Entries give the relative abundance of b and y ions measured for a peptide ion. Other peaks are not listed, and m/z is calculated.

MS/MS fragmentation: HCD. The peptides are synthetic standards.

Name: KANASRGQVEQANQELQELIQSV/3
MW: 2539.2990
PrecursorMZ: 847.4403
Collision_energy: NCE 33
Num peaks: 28
118.0863 320 y1
200.1394 30 b2
205.1183 579 y2
333.1768 340 y3
385.2194 20 b4
446.2609 40 y4
456.7541 50 b9++
521.2755 80 b10++
585.3047 150 b11++
620.8233 170 b12++
628.3525 20 b6
677.8447 240 b13++
741.8740 350 b14++
806.3953 999 b15++
813.4326 90 b8
816.4462 20 y7
862.9374 639 b16++
912.5010 90 b9
926.9667 370 b17++
991.4879 819 b18++
1035.0347 50 y18++
1041.5436 110 b10
1048.0300 460 b19++
1104.5720 170 b20++
1168.6013 30 b21++
1169.6022 100 b11
1240.6393 50 b12
1354.6823 20 b13

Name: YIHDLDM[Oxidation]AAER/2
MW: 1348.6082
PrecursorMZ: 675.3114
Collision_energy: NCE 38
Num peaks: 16
175.1190 999 y1
277.1547 80 b2
304.1616 120 y2
375.1987 200 y3
379.1794 40 b6++
411.1947 20 y7++
414.2136 639 b3
446.2358 360 y4
537.2377 739 y9++
593.2712 280 y5
593.7797 40 y10++
642.3246 40 b5
708.2981 140 y6
821.3822 280 y7
936.4091 420 y8
1073.4680 120 y9

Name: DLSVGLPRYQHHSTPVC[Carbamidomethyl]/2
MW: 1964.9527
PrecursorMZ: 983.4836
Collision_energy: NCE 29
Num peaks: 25
179.0485 353 y1
229.1183 59 b2
278.1169 59 y2
316.1503 59 b3
375.1697 999 y3
472.2402 118 b5
476.2173 235 y4
691.3251 235 y11++
700.3083 294 y6
702.3625 353 b12++
745.8786 411 b13++
776.3779 118 y13++
796.4024 529 b14++
825.9121 59 y14++
837.3672 176 y7
869.4281 118 y15++
894.4630 705 b16++
925.9702 294 y16++
1129.6000 235 b10
1266.6589 588 b11
1381.6429 235 y11
1403.7179 294 b12
1490.7499 118 b13
1551.7485 118 y13
1591.7976 235 b14

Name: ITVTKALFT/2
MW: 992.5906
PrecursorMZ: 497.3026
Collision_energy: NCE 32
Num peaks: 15
120.0655 679 y1
215.1390 999 b2
267.1339 300 y2
364.2393 40 b7++
380.2180 20 y3
390.2367 20 y7++
440.7606 40 y8++
451.2551 30 y4
579.3501 390 y5
614.3872 749 b6
680.3978 819 y6
727.4713 220 b7
779.4662 859 y7
874.5397 60 b8
880.5139 759 y8

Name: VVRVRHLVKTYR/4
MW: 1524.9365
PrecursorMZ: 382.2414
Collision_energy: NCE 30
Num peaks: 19
175.1190 470 y1
199.1441 20 b2
220.1186 90 y3++
249.8294 70 b6+++
284.1661 70 y4++
305.7110 100 b5++
338.1823 629 y2
374.2405 679 b6++
396.9278 50 b10+++
430.7825 769 b7++
439.2299 999 y3
451.2822 20 b11+++
458.7718 50 y7++
476.2966 70 y11+++
480.3167 440 b8++
544.3642 569 b9++
567.3250 460 y4
610.4147 100 b5
666.3933 50 y5

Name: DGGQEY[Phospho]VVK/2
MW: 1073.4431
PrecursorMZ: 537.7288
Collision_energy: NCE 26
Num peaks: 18
147.1128 549 y1
173.0557 230 b2
230.0771 150 b3
246.1812 260 y2
345.2496 150 y3
358.1357 150 b4
423.1939 180 y6++
451.7046 360 y7++
480.2153 180 y8++
487.1783 70 b5
588.2793 519 y4
717.3219 999 y5
730.2079 70 b6
829.2764 120 b7
845.3804 50 y6
902.4019 240 y7
928.3448 110 b8
959.4234 120 y8

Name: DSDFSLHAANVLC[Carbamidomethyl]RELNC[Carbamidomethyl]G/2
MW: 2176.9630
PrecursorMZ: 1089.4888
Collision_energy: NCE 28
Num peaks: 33
236.0699 100 y2
318.0932 160 b3
350.1129 200 y3
463.1969 40 y4
465.1616 100 b4
552.1936 200 b5
592.2396 60 y5
665.2777 160 b6
748.3406 250 y6
757.3536 999 y13++
793.8726 70 b14++
802.3366 829 b7
813.8956 340 y14++
857.4116 400 y15++
858.3939 410 b15++
873.3737 809 b8
908.3713 340 y7
914.9360 579 b16++
930.9458 749 y16++
944.4108 400 b9
971.9575 819 b17++
988.4593 240 y17++
1021.4554 460 y8
1031.9753 709 y18++
1051.9728 460 b18++
1058.4537 160 b10
1120.5238 210 y9
1157.5222 290 b11
1234.5667 380 y10
1270.6062 140 b12
1305.6038 589 y11
1376.6410 539 y12
1513.6998 150 y13

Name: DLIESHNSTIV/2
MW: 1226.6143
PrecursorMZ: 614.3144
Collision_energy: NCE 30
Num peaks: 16
118.0863 546 y1
229.1183 999 b2
231.1703 719 y2
342.2024 320 b3
448.7090 53 b8++
499.2329 53 b9++
558.2770 53 b5
670.3519 93 y6
695.3359 80 b6
757.3839 120 y7
809.3788 226 b7
886.4265 280 y8
896.4108 320 b8
997.4585 999 b9
999.5106 186 y9
1110.5426 226 b10

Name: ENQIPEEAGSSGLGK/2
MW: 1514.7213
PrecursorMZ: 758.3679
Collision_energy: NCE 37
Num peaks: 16
147.1128 30 y1
204.1343 90 y2
244.0928 170 b2
317.2183 30 y3
372.1514 569 b3
374.2398 110 y4
461.2718 140 y5
485.2354 40 b4
516.2538 40 y11++
548.3038 100 y6
605.3253 220 y7
676.3624 170 y8
805.4050 130 y9
934.4476 70 y10
1031.5004 999 y11
1144.5845 40 y12